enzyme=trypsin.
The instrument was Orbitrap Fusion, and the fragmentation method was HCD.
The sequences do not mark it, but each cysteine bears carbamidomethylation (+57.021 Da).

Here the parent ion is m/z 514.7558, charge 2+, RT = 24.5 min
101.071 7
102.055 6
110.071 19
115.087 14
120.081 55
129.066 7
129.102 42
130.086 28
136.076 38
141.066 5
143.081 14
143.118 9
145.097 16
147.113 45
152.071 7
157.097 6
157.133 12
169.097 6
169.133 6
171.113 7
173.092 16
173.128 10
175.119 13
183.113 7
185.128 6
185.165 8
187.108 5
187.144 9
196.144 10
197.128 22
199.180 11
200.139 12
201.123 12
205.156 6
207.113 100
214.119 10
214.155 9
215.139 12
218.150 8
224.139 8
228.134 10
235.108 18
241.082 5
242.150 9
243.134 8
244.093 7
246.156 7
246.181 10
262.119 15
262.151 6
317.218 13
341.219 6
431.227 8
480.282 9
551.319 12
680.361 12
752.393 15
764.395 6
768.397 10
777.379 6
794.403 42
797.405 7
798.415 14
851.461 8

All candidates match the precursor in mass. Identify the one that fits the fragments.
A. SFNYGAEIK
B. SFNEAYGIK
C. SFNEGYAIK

The answer is B. Number of matched b and y ions: 4 for A, 7 for B and 5 for C.

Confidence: secure, 99%
Peak labels: 147.11 y1, 317.22 y3, 480.28 y4, 551.32 y5, 680.36 y6, 794.40 y7, 235.11 b2, 129.10 y1-H2O, 130.09 y1-NH3, 777.38 y7-NH3, 207.11 a2, 143.12 int. GI-CO, 171.11 int. GI, 244.09 int. NE, 262.12 int. FN, 102.06 E immonium, 120.08 F immonium, 136.08 Y immonium